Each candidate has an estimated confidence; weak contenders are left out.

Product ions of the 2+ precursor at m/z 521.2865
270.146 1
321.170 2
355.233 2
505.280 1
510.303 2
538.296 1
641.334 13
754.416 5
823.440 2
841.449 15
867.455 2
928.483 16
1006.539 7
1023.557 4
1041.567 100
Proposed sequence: LSSLHK[+86.0368]DR
Conf.: good
Chemical formula: C44H76N14O15; Monoisotopic mass: 1040.5615 Da; Mass error: -2.9 ppm; Explained intensity: 92%; Bond coverage: 6 of 7; Residues whose order the peaks leave open: K6-D7
Assignments:
- y4, 641.334
- y4++, 321.170
- y5, 754.416
- y6, 841.449
- y7, 928.483
- b5, 538.296
- b7, 867.455
- y6-H2O, 823.440
- b3-H2O, 270.146
- a5, 510.303
- precursor, 1041.567

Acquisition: Sample: Mus musculus. Protease for the digest: trypsin. Analysis was carried out on timsTOF Pro. Peaks come from MaxQuant's processed lists, in which most multiply charged fragments are given as 1+.